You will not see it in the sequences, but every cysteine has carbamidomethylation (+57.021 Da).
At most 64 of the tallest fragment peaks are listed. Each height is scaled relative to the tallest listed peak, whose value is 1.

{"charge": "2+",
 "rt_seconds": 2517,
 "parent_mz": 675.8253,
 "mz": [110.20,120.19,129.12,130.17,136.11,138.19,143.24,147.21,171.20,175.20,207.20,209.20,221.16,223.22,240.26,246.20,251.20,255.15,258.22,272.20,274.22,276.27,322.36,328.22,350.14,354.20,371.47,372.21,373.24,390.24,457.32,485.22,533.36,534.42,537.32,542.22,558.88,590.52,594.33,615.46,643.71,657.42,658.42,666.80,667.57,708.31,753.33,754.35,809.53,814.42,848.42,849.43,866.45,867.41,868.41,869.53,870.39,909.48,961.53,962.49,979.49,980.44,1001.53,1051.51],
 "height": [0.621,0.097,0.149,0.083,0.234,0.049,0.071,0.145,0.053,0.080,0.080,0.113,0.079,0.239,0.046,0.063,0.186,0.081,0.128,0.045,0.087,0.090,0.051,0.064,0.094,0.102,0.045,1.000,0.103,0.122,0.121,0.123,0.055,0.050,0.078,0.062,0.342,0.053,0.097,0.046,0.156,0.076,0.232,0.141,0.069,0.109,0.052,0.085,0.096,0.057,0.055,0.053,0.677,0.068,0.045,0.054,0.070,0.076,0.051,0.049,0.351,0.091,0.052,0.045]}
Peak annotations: y1 = 147.21 | y2 = 276.27 | y3 = 390.24 | y4 = 537.32 | y6 = 708.31 | y7 = 809.53 | y8 = 866.45 | y9 = 979.49 | y10++ = 558.88 | b3 = 372.21 | b4 = 485.22 | b5 = 542.22 | b8 = 814.42 | y1-H2O = 129.12 | y2-H2O = 258.22 | y8-H2O = 848.42 | b3-H2O = 354.20 | a2 = 207.20 | a4 = 457.32 | a6 = 615.46 | p-H2O++ = 666.80 | imm H = 110.20 | imm F = 120.19 | y8 isotope = 867.41 | y9 isotope = 980.44
Candidates:
* YAHIGTGNFNEK [almost certain]
PTMs: none
Error: -0.3 ppm
Share of listed intensity explained: 60%
Backbone bonds with an ion: 9 of 11
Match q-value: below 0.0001

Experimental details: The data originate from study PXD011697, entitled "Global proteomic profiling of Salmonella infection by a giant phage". Sample source (organism): Salmonella phage SPN3US. The sample: material: cells; medium: M9CA medium with glucose. Proteins were subjected to digestion with trypsin. The experiment used Orbitrap Fusion Lumos as its mass spectrometer. Fragment tolerance: 0.5 m/z.